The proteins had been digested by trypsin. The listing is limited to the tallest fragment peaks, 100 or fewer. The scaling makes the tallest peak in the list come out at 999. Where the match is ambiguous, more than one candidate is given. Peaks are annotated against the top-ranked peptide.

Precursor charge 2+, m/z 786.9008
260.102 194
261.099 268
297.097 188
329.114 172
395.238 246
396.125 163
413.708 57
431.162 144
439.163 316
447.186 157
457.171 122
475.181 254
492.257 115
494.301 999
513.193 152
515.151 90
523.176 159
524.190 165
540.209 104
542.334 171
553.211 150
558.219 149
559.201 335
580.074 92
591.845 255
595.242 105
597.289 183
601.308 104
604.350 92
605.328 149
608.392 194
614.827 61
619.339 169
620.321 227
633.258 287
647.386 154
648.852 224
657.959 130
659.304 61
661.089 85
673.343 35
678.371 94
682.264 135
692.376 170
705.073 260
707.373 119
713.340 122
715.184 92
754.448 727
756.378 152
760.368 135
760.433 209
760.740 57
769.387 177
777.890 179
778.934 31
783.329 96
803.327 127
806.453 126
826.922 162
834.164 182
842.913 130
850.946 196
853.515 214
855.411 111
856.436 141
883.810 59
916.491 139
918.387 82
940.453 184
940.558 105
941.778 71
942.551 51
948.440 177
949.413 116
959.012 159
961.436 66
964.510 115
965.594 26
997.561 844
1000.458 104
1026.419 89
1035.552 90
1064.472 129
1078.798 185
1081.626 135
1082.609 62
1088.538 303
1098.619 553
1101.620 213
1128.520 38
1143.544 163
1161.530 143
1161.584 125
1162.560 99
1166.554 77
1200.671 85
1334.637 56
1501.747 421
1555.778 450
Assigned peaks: y4 (494.301); y6 +FI (754.448); y7 +V (853.515); y8 +S (940.558); y9 +G (997.561); y10 +T (1098.619); b5 (475.181); b7 +TG (633.258); y12-NH3 2+ (648.852); b5-H2O (457.171); b6-H2O (558.219); b6-NH3 (559.201); b12-NH3 (1161.530); a5 (447.186); p-H2O 2+ (777.890)
Hits:
* GSDNTTGSVFIVTFK, probability 90%
Precursor mass error: +2.5 ppm | Organism: Plasmodium berghei | Stretches of unproven order: G1-T5, F10-I11, V12-K15